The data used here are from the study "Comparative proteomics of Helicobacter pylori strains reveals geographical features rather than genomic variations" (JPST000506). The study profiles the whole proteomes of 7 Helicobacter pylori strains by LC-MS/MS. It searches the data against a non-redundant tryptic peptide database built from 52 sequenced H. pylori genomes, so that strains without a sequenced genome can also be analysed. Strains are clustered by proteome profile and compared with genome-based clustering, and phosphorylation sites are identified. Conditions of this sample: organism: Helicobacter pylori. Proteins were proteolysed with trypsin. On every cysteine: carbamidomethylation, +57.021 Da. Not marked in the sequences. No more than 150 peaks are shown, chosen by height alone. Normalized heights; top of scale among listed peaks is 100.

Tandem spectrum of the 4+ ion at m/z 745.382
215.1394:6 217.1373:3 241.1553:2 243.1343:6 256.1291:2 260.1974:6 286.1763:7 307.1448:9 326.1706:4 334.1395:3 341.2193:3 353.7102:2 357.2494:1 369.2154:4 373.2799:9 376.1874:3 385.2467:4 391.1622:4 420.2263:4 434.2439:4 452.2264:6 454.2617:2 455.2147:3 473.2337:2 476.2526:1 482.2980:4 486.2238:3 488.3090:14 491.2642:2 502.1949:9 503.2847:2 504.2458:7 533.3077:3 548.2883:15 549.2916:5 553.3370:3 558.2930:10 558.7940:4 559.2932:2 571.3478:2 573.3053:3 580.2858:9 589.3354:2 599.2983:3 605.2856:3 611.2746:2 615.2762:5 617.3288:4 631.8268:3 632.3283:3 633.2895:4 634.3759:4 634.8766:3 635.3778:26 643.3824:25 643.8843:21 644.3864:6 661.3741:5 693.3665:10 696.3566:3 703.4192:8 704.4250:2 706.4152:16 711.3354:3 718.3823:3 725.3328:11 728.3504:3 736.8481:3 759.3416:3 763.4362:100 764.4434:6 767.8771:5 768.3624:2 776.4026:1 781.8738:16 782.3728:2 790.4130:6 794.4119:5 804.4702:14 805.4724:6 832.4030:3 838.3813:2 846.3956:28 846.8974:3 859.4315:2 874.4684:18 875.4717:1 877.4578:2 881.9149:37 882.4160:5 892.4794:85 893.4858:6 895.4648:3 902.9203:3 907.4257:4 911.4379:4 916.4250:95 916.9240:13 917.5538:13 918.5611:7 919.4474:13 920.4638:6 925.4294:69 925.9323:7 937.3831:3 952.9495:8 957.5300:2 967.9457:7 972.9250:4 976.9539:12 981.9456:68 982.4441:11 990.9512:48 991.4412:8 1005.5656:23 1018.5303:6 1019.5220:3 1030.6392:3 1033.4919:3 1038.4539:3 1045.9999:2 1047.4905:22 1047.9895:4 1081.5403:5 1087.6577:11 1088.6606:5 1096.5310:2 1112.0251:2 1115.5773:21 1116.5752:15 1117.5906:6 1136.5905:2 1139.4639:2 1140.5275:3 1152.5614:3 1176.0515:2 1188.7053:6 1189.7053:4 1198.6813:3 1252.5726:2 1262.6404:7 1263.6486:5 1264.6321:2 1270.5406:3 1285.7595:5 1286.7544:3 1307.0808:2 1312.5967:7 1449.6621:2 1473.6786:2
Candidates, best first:
* TALVSVM[Oxidation]WANNETGLIFPVEEIGAICK | 90%
PTMs: oxidation on M7
Share of listed intensity explained: 12%
Bonds covered: 14 of 26
Species: Helicobacter pylori
Residues whose order the peaks leave open: T1-L3, S5-V6, W8-I16, C26-K27
Peak labels: 286.1763: b3+ | 307.1448: y2+ | 357.2494: a4+ | 385.2467: b4+ | 420.2263: y3+ | 454.2617: b5-H2O+ | 491.2642: y4+ | 548.2883: y5+ | 549.2916: y5+ isotope | 553.3370: b6-H2O+ | 558.2930: y10++ | 558.7940: y10++ isotope | 559.2932: y10++ 2nd isotope | 571.3478: b6+ | 631.8268: y11++ | 632.3283: y11++ isotope | 661.3741: y6+ | 718.3823: b7+ | 790.4130: y7+ | 919.4474: y8+ | 1018.5303: y9+ | 1115.5773: y10+ | 1116.5752: y10+ isotope | 1262.6404: y11+ | 1263.6486: y11+ isotope | 1473.6786: b14-NH3+